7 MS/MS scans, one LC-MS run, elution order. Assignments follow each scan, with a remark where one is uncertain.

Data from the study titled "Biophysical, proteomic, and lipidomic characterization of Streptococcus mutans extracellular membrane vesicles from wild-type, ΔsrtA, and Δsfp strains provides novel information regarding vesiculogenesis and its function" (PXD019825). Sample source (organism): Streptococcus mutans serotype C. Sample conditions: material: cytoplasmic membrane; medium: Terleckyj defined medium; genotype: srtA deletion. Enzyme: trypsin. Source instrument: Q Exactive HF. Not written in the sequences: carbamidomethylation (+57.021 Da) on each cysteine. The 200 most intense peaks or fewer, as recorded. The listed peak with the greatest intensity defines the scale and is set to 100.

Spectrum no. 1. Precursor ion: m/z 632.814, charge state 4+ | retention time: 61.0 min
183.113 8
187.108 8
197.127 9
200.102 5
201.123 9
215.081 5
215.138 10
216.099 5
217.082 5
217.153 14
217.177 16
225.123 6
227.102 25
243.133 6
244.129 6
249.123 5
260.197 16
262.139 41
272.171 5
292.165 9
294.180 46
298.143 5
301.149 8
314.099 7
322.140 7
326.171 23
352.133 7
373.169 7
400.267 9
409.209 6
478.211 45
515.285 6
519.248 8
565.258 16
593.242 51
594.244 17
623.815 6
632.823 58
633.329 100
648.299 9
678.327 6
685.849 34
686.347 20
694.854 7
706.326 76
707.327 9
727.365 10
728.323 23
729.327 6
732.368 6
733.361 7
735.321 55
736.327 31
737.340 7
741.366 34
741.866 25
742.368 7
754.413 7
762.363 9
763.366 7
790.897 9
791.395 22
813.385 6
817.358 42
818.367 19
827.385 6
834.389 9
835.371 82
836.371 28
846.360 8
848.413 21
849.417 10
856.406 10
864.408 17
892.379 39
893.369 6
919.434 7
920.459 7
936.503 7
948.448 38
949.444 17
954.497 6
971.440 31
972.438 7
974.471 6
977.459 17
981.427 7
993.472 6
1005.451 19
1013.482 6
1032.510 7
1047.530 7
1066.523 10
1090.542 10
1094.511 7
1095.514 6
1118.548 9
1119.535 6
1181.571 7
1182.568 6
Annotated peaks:
y2 +DK: 262.139
y4 +SE: 478.211
y5 +D: 593.242
y6 +L: 706.326
y7 +Q[Deamidated]: 835.371
y8 +I: 948.448
y9 +V: 1047.530
y11++ +AQ: 623.815
b3 +SAY: 322.140
b5 +KD: 565.258
b6 +Y: 728.323
b7 +K: 856.406
b10 +PEV: 1181.571
b13++ +TAQ: 741.366
b14++ +V: 790.897
y2-H2O: 244.129
y3-H2O: 373.169
y7-H2O: 817.358
b13-H2O++: 732.368
internal VT-H2O: 183.113
internal AQ: 200.102
internal VT: 201.123
internal IQ[Deamidated]-CO: 215.138
internal SE: 217.082
internal PE: 227.102
internal IQ[Deamidated]: 243.133
internal YK: 292.165
internal TAQ: 301.149
internal PEV: 326.171
y5 isotope: 594.244
y6 isotope: 707.327
b6 isotope: 729.327
b13++ isotope: 741.866
b13++ 2nd isotope: 742.368
y7-H2O isotope: 818.367
y7 isotope: 836.371
y8 isotope: 949.444
b10 isotope: 1182.568
Assignment: SAYKDYKPEVTAQVIQ[Deamidated]LDSEDK
Estimated probability: 99%
Molecular formula: C111H174N26O41; Explained intensity: 46%; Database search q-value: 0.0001; Neutral mass: 2527.227 Da

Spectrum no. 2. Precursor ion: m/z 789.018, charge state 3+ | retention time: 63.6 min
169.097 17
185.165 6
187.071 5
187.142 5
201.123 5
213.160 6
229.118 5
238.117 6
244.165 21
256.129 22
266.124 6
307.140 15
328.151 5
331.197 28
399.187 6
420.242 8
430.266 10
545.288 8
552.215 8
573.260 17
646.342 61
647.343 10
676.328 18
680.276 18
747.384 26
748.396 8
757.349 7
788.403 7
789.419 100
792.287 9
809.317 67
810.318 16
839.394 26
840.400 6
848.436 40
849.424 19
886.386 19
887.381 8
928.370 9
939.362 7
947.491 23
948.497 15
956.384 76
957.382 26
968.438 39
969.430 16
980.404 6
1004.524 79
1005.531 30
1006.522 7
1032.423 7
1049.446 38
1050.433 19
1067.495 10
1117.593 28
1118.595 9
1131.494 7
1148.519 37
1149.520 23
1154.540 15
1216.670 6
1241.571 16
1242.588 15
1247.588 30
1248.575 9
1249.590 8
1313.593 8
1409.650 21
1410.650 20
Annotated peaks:
y2 +PK: 244.165
y3 +S: 331.197
y4 +V: 430.266
y5 +D: 545.288
y6 +M: 676.328
y7 +Y: 839.394
y8 +E: 968.438
y9 +V: 1067.495
y10 +S: 1154.540
y11 +S: 1241.571
y13 +PA: 1409.650
b2 +HQ: 266.124
b5 +GNN[Deamidated]: 552.215
b6 +Q: 680.276
b7 +E: 809.317
b8 +F: 956.384
b7-NH3: 792.287
b8-NH3: 939.362
internal PAS-H2O: 238.117
internal PAS: 256.129
internal DVSP: 399.187
b7 isotope: 810.318
y7 isotope: 840.400
b8 isotope: 957.382
y13 isotope: 1410.650
Assignment: HQGNN[Deamidated]QEFPASSVEYMDVSPK
Estimated probability: 50%
Lower-ranked matches: HQGN[Deamidated]NQEFPASSVEYMDVSPK (prob. 45%)
Localization is not certain.
Neutral mass: 2364.032 Da

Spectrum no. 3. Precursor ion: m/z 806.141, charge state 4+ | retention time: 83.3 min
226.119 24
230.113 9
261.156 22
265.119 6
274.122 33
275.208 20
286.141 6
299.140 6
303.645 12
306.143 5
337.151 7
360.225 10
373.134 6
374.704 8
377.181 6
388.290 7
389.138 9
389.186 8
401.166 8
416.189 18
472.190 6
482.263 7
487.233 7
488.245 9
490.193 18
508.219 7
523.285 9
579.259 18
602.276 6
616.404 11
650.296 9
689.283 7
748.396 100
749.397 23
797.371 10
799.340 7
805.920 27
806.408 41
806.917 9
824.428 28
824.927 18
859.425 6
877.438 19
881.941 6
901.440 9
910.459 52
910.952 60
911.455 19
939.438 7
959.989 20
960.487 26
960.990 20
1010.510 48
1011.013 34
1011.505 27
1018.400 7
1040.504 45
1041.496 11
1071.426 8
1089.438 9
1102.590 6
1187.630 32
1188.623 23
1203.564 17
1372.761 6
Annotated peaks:
y2 +KK: 275.208
y3 +L: 388.290
y5 +EV: 616.404
y11: 1187.630
y13 +GK: 1372.761
y16++ +SST: 824.428
y17++ +D: 881.941
y18++ +G: 910.459
y19++ +V: 959.989
y20++ +T: 1010.510
y22++ +AL: 1102.590
b3 +SDW: 389.138
b4 +T: 490.193
b6 +QA: 689.283
b9 +DVD: 1018.400
b10 +A: 1089.438
y18-H2O++: 901.440
b4-H2O: 472.190
b10-H2O: 1071.426
internal ADV: 286.141
internal ADVD: 401.166
internal WTQ: 416.189
y16++ isotope: 824.927
y19++ isotope: 960.487
y19++ 2nd isotope: 960.990
y20++ isotope: 1011.013
y11 isotope: 1188.623
Assignment: SDWTQADVDALTVGDSSTGKGGDNLN[Deamidated]EVLKK
Estimated probability: 50%
Lower-ranked matches: SDWTQADVDALTVGDSSTGKGGDN[Deamidated]LNEVLKK (prob. 45%)
Localization is not certain.
Neutral mass: 3220.535 Da

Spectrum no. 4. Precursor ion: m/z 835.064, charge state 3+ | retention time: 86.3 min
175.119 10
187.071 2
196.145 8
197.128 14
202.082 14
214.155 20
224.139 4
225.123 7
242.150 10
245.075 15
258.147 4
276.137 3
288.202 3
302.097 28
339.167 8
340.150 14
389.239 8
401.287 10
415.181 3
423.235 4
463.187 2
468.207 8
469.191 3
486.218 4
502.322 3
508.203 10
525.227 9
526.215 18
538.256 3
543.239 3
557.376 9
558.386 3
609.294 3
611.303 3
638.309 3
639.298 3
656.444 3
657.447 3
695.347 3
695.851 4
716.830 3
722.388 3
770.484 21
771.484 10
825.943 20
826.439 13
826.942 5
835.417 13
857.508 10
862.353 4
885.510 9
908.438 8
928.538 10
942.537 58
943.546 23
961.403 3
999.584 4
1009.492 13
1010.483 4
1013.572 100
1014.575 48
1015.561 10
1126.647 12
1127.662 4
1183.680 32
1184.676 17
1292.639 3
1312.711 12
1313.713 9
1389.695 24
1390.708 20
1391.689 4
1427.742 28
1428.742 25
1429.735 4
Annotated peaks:
y1 +R: 175.119
y3 +FT: 423.235
y4 +D: 538.256
y5 +A: 609.294
y6 +L: 722.388
y8 +GE: 908.438
y9 +T: 1009.492
y12 +PSV: 1292.639
y13 +P: 1389.695
y13++: 695.347
b2 +NS: 202.082
y12-NH3++: 638.309
y13++ isotope: 695.851
y13 isotope: 1390.708
Assignment: NSSSFSDLM[Oxidation]KPPSVTGELADFTR at M+1
Estimated probability: 90%
Molecular formula: C107H168N28O39S; Explained intensity: 13%; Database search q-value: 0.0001; Neutral mass: 2502.170 Da (M+1 peak)

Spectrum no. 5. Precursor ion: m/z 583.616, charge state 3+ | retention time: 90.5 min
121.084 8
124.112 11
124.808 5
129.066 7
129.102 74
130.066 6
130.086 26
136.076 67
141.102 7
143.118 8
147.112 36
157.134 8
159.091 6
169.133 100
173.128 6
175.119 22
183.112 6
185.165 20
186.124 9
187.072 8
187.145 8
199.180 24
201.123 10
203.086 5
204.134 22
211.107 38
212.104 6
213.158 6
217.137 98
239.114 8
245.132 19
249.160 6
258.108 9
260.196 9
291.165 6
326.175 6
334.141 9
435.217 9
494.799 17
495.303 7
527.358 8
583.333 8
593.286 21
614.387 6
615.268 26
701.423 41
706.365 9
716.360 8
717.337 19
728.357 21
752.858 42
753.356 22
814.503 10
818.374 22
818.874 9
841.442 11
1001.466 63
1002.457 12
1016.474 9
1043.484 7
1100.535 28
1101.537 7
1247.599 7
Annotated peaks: no ion series assigned
Assignment: unidentified
Neutral mass: 1747.826 Da

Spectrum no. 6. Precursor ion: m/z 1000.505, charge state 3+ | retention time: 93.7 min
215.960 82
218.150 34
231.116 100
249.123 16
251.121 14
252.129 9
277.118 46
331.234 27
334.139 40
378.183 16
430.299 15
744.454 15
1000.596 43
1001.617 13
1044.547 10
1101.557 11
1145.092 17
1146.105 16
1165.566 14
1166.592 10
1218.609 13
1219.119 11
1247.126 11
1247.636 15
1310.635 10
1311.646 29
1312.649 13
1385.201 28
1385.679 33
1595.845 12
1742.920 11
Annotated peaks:
y2 +AK: 218.150
y3 +I: 331.234
y4 +V: 430.299
y7 +TNV: 744.454
y18++: 1044.547
y19++ +N: 1101.557
y20++ +S: 1145.092
y21++ +F: 1218.609
y22++ +G: 1247.126
y23++ +E: 1311.646
y24++ +F: 1385.201
b2 +VM: 231.116
b3 +F: 378.183
internal FE-CO: 249.123
internal FE: 277.118
internal FEG: 334.139
y21++ isotope: 1219.119
y22++ isotope: 1247.636
Assignment: VMFEGFSNFQ[Deamidated]AFATKKEEYTNVVIAK
Estimated probability: 30%
Lower-ranked matches: VMFEGFSNFQAFATKKEEYTN[Deamidated]VVIAK (prob. 25%); VMFEGFSN[Deamidated]FQAFATKKEEYTNVVIAK (prob. 10%)
Localization is not certain.
Neutral mass: 2998.493 Da

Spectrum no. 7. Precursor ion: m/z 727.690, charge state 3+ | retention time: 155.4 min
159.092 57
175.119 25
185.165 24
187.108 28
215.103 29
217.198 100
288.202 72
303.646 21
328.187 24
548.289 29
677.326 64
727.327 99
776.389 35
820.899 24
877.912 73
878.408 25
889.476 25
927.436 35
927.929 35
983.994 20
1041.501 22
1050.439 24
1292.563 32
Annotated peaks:
y1 +R: 175.119
y2 +I: 288.202
y4 +ME: 548.289
y5 +E: 677.326
y6 +V: 776.389
y7 +L: 889.476
y14++: 877.912
y15++ +V: 927.436
y16++ +L: 983.994
y17++ +D: 1041.501
b2 +VD: 215.103
b3 +L: 328.187
b9: 1050.439
b11 +LE: 1292.563
a2: 187.108
y14++ isotope: 878.408
Assignment: VDLVDDEELLELVEMEIR with a sodium ion in place of a proton (+21.982 Da) (unlocalised)
Estimated probability: 90%
Neutral mass: 2180.048 Da